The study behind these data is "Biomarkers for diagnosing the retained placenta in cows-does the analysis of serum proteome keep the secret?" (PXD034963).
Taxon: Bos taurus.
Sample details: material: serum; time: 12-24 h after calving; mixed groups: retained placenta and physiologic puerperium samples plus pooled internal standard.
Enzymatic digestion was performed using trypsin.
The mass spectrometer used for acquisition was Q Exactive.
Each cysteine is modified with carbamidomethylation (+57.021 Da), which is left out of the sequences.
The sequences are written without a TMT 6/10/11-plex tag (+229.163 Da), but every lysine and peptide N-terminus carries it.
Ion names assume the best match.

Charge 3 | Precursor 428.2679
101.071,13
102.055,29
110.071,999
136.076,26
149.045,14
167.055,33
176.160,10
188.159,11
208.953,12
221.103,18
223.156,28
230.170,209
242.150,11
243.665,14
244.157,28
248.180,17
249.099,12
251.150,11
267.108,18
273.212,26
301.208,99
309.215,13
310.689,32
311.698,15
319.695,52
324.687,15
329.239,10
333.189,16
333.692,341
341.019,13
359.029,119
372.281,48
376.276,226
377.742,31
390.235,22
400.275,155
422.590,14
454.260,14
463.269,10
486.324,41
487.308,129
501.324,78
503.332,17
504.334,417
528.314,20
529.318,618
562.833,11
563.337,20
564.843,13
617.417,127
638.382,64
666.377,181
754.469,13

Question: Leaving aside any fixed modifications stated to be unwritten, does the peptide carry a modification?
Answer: Negative.

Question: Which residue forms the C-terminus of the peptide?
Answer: K, lysine.

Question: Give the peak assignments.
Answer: y1 = 376.276, y2 = 504.334, y3 = 617.417, y3²⁺ = 309.215, y4²⁺ = 377.742, b1 = 301.208, b2 = 400.275, b3 = 529.318, b4 = 666.377, b4²⁺ = 333.692, b5²⁺ = 390.235, b6²⁺ = 454.260, y2-H2O = 486.324, y2-NH3 = 487.308, y2-NH3²⁺ = 244.157, b4-H2O²⁺ = 324.687, a1 = 273.212, a2 = 372.281, a3 = 501.324, a4 = 638.382, parent-NH3³⁺ = 422.590, int HI-CO = 223.156, int IQ = 242.150, int EH-H2O = 249.099, int HI = 251.150, int EH = 267.108, Q immonium = 101.071, E immonium = 102.055, H immonium = 110.071, intact tag = 230.170

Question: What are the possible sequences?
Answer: AVEHIQK, probability 0.99

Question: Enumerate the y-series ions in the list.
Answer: y1, y2, y3 and y4.

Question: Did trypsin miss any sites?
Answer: No missed cleavages.